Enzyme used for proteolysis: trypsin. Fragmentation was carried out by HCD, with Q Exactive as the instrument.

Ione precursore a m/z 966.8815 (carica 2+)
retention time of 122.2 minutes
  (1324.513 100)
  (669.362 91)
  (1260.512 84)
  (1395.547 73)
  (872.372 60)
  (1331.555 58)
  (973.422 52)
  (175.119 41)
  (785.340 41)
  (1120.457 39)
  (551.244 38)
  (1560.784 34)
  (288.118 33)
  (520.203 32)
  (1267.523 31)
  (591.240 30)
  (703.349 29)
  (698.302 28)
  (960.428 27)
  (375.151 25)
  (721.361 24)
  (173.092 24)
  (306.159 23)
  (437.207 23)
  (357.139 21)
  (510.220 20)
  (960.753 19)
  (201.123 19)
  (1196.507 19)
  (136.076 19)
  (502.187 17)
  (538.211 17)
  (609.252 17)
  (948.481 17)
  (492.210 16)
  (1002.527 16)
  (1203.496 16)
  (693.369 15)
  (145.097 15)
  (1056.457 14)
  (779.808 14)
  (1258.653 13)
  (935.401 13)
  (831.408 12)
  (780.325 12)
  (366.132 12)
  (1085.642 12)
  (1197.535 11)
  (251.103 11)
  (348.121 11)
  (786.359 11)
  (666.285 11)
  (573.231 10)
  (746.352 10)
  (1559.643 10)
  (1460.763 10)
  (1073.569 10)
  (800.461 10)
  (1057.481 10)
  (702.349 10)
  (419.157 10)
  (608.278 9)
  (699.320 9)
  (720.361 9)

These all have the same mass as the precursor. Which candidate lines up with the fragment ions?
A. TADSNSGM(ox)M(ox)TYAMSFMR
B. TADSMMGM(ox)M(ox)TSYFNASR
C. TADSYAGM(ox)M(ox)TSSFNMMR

The answer is C, TADSYAGM(ox)M(ox)TSSFNMMR. b and y ions that find a matching peak: 6 for A, 5 for B and 16 for C.

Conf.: 0.99
Annotation: 136.076 imm Y; 145.097 a2; 173.092 b2; 175.119 y1; 251.103 int(SY); 288.118 b3; 306.159 y2; 357.139 b4-H2O; 375.151 b4; 510.220 a5; 520.203 b5-H2O; 538.211 b5; 551.244 y4; 591.240 b6-H2O; 609.252 b6; 698.302 y5; 779.808 y13++; 785.340 y6; 872.372 y7; 973.422 y8; 1056.457 y9-CH4SO; 1120.457 y9; 1203.496 y10-CH4SO; 1260.512 y11-CH4SO; 1324.513 y11; 1331.555 y12-CH4SO; 1395.547 y12